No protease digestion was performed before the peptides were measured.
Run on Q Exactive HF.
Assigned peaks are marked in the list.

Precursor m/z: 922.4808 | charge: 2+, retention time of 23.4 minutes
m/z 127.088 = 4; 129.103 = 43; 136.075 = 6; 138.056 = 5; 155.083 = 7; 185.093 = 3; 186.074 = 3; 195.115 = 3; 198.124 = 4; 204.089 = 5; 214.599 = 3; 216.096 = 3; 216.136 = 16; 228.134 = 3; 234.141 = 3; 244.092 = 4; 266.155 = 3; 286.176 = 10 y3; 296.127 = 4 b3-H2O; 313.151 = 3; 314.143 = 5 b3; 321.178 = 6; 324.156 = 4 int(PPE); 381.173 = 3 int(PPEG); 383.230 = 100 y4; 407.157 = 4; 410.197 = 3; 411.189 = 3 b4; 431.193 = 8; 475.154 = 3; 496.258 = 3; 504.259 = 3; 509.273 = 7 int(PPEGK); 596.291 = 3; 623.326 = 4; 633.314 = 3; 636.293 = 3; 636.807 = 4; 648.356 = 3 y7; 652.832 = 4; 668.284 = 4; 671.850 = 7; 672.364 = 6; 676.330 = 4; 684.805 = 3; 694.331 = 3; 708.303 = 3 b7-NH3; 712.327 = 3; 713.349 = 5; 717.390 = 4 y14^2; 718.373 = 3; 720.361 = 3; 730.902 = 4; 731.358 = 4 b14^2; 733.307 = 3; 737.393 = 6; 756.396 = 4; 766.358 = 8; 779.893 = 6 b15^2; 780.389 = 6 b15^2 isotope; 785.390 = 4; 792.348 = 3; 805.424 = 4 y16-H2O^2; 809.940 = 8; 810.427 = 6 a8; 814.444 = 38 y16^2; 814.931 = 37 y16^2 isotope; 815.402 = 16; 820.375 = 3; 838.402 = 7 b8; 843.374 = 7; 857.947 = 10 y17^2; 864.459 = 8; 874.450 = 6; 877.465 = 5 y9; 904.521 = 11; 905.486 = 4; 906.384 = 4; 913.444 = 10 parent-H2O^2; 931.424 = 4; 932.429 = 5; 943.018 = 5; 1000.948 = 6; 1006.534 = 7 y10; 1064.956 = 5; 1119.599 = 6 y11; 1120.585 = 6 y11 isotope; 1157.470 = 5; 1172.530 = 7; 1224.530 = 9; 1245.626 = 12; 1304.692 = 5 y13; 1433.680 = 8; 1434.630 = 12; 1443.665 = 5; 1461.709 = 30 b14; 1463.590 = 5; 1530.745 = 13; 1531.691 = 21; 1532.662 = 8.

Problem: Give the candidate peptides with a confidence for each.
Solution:
  [Acetyl]-SSPPEGKLETKAGHPPAV	near certain

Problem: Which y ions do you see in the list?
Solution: y3, y4, y7, y9, y10, y11, y13, y14, y16 and y17.

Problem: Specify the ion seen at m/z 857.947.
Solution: The peak at m/z 857.947 is assigned to y17^2, which represents the last 17 residues (SPPEGKLETKAGHPPAV), charge 2+.

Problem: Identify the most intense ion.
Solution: For m/z 383.230, the assignment is y4: the last 4 residues (PPAV), charge 1+.

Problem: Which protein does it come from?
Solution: Death-associated protein 1 (DAP, P51397), residues 2 to 19.